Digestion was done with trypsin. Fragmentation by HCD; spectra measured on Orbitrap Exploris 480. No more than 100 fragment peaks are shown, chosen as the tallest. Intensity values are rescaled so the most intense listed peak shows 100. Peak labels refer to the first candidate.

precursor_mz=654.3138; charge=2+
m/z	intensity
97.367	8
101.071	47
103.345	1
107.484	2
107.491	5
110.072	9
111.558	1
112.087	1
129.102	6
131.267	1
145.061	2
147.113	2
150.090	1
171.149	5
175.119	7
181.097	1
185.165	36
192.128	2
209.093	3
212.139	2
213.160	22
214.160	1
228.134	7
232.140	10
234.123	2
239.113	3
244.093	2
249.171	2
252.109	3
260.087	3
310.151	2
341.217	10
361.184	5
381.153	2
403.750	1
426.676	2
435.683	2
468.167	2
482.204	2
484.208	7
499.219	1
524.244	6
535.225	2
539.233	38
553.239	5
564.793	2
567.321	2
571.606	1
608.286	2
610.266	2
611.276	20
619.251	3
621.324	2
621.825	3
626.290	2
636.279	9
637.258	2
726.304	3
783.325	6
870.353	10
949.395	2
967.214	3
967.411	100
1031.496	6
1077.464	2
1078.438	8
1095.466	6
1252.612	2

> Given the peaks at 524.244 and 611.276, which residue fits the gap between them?
Taking the difference yields 87.032, in agreement with serine (S), residue mass 87.032.

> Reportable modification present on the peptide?
None to report.

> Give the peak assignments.
175.119 (y1), 232.140 (y2), 361.184 (y3), 524.244 (y4), 611.276 (y5), 726.304 (y6), 783.325 (y7), 870.353 (y8), 435.683 (y8²⁺), 967.411 (y9), 484.208 (y9²⁺), 1095.466 (y10), 213.160 (b2), 341.217 (b3), 426.676 (y8-H2O²⁺), 949.395 (y9-H2O), 1077.464 (y10-H2O), 1078.438 (y10-NH3), 539.233 (y10-H2O²⁺), 185.165 (a2), 145.061 (internal SG), 228.134 (internal VQ), 260.087 (internal SGD), 101.071 (imm Q), 112.087 (imm R-NH3)

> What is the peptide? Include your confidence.
LVQPSGDSYEGR
ID confidence: 0.99
Other possibilities: none found

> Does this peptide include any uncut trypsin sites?
Zero.